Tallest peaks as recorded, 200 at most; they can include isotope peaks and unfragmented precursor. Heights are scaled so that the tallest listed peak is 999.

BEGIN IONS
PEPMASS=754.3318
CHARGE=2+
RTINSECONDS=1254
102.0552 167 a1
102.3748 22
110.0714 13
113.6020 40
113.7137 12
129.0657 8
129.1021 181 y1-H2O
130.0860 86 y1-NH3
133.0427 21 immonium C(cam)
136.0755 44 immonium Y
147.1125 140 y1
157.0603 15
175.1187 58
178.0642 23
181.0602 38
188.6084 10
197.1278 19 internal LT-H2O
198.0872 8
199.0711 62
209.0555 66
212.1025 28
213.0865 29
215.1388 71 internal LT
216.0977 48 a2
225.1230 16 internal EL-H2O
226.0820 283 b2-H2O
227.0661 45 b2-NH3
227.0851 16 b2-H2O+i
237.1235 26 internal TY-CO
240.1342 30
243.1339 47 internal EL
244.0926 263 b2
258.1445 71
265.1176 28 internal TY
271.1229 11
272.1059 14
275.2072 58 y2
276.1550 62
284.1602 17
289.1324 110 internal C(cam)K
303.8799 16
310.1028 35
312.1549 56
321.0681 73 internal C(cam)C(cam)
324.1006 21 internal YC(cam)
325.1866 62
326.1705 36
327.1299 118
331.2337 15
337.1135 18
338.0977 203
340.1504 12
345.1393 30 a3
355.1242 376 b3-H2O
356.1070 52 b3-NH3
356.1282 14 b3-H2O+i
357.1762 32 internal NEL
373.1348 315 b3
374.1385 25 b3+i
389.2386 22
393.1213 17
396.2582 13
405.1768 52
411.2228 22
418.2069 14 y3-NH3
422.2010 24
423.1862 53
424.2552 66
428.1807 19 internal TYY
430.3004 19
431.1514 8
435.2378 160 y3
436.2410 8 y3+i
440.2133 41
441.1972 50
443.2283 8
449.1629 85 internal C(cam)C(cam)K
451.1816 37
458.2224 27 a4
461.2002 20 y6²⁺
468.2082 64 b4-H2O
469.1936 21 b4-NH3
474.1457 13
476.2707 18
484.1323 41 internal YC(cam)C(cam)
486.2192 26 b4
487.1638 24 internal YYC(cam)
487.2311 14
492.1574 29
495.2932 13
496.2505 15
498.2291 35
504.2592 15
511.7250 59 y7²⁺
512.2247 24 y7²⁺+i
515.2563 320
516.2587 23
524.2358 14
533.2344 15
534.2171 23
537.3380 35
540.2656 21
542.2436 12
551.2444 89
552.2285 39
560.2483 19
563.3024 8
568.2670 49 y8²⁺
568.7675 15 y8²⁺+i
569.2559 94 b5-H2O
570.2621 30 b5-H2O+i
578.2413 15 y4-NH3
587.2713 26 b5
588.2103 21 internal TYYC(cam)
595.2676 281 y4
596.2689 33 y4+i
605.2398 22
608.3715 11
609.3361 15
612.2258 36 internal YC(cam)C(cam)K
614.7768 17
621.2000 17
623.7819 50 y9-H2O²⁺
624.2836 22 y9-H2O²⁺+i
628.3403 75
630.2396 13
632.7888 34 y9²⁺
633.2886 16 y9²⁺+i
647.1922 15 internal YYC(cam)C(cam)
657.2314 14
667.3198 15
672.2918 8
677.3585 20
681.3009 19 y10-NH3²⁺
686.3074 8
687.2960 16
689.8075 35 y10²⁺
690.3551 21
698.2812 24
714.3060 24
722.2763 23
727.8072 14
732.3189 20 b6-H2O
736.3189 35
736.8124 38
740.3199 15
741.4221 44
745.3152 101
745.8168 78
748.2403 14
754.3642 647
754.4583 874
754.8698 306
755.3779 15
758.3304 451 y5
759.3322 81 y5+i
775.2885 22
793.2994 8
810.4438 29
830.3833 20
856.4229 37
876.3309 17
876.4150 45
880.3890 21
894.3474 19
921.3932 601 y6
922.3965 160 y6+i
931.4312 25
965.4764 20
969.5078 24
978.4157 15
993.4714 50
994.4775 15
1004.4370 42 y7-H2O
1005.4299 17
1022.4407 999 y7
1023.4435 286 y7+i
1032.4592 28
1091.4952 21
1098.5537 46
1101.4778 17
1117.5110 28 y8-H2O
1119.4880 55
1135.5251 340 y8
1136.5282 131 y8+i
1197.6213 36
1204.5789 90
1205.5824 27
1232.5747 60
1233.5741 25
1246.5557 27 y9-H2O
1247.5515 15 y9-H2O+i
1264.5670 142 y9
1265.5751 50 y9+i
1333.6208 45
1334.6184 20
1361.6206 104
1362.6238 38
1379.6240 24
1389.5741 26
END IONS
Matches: {"ENELTYYC(cam)C(cam)KK": 0.99}
Mods: carbamidomethylation on C8 and carbamidomethylation on C9
Chemical formula: C64H98N16O22S2
Bonds covered: 10 of 10
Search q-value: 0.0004

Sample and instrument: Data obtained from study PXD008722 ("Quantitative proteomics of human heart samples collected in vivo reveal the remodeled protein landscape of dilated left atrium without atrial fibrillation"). Species: Homo sapiens. The sample: material: right atrium biopsy; clinical group: mitral valve regurgitation; fraction: 11. The protease here was trypsin. The spectra come from Q Exactive, and fragmentation was by HCD.